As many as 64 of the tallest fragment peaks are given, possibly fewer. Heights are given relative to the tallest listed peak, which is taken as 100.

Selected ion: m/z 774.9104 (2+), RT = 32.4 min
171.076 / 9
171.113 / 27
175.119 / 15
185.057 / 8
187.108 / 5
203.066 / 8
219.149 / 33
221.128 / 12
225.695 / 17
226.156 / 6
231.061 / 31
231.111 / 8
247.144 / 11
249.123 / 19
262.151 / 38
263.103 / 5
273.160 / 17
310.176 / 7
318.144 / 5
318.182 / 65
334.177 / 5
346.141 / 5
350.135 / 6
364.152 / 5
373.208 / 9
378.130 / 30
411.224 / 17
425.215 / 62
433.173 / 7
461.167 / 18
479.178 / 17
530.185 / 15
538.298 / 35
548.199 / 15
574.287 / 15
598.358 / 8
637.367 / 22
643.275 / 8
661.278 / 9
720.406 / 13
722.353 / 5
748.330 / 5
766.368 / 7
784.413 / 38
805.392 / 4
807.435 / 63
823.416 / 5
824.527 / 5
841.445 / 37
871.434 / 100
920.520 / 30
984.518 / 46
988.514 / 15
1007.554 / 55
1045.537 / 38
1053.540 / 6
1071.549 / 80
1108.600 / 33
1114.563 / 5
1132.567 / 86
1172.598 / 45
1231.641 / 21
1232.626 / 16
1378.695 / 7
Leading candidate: GIFVSGFGPLYTYK
Posterior probability: 99%
Lower-ranked matches: nothing close
Theoretical neutral mass: 1547.8024 Da | Precursor neutral mass: 1547.806 Da
Annotation: 171.113 is b2, 310.176 is y2, 318.182 is b3, 334.177 is internal-FVS, 411.224 is y3, 574.287 is y4, 841.445 is y7, 988.514 is y8, 1045.537 is y9, 1114.563 is y10-H2O, 1132.567 is y10, 1231.641 is y11, 1378.695 is y12

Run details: The proteins were cleaved with trypsin. The fragmentation method was HCD, and the measurements were made on Orbitrap Exploris 240.